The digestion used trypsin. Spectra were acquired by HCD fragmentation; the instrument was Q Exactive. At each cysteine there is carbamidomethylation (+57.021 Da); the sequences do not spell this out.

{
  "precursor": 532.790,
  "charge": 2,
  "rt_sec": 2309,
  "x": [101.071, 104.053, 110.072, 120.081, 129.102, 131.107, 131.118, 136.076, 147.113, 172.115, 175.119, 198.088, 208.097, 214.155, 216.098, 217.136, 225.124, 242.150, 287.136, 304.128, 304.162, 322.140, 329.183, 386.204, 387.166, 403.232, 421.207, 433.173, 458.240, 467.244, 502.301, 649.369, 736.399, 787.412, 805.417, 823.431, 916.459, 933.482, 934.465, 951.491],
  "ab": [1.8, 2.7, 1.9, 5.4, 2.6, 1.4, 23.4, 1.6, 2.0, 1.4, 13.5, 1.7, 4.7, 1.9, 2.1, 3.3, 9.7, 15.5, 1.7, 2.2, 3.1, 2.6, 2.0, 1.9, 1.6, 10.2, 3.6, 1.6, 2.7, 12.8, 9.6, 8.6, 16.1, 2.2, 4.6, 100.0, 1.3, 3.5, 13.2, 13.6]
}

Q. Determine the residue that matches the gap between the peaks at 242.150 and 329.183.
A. A difference of 87.033 is observed; it matches serine (S), residue mass 87.032.

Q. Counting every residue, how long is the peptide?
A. Residue count: 9.

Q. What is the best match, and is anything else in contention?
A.
1. IQSSFVVER, 99%

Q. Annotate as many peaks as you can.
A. y7 at 823.431, y6 at 736.399, b2 at 242.150, y8 at 951.491, y1 at 175.119, y8-NH3 at 934.465, y8-H2O^2 at 467.244, y3 at 403.232, b2-NH3 at 225.124, y4 at 502.301, y5 at 649.369, imm. F at 120.081, y7-H2O at 805.417, SSFV internal at 421.207, y8-H2O at 933.482, y2 at 304.162, SSF internal at 322.140, SSF-H2O internal at 304.128, QS internal at 216.098, b3 at 329.183, a2 at 214.155, y3-NH3 at 386.204, imm. Q at 101.071, QS-H2O internal at 198.088, y2-NH3 at 287.136

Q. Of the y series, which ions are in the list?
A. y1, y2, y3, y4, y5, y6, y7 and y8.

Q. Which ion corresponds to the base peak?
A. The ion observed at m/z 823.431 is y7. It represents the last 7 residues (SSFVVER), charge 1+.

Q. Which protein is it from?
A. Signal transducer and activator of transcription 1-alpha/beta (STAT1, P42224), residues 313 to 321.